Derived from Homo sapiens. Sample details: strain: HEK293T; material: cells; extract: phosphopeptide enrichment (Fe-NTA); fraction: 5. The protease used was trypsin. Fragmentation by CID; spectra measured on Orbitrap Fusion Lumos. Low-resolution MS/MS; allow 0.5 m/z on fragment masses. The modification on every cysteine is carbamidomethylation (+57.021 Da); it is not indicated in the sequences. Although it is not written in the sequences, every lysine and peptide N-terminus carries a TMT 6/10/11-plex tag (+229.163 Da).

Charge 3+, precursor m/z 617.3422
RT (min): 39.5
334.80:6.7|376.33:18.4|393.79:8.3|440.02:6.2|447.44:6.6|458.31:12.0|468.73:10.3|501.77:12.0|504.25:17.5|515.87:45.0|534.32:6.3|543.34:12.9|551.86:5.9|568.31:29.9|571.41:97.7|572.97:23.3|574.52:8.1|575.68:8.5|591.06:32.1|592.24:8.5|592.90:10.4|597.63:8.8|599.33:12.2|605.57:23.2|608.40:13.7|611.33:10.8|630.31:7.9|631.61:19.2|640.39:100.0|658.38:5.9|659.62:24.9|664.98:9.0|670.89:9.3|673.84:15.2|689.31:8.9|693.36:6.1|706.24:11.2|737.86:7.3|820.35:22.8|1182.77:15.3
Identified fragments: 376.33: y1 +K | 447.44: y2 +A | 504.25: y3 +G | 591.06: y4 +S | 706.24: y5 +D | 820.35: y6 +N | 1182.77: y10 | 640.39: y11++ +P | 458.31: b3 +GGN | 571.41: b4 +L | 334.80: b5++ +P | 515.87: b9++ | 572.97: b10++ +N | 630.31: b11++ +D | 673.84: b12++ +S | 737.86: b14++ +GA | 689.31: y5-NH3 | 534.32: y9-H2O++ | 664.98: b12-H2O++ | 693.36: b13-H2O++ | 543.34: y9++ or a4 | 611.33: p-H2O+++ | 592.24: y4 isotope
Proposed peptides:
1. GGNLPPVS(-h2o)PNDSGAK 85%
Theoretical neutral mass: 1849.0100 Da; Error: -2.8 ppm; Intensity explained: 70%; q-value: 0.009; Observed mass: 1849.005 Da; Order taken from the database: G1-N3, P6-P9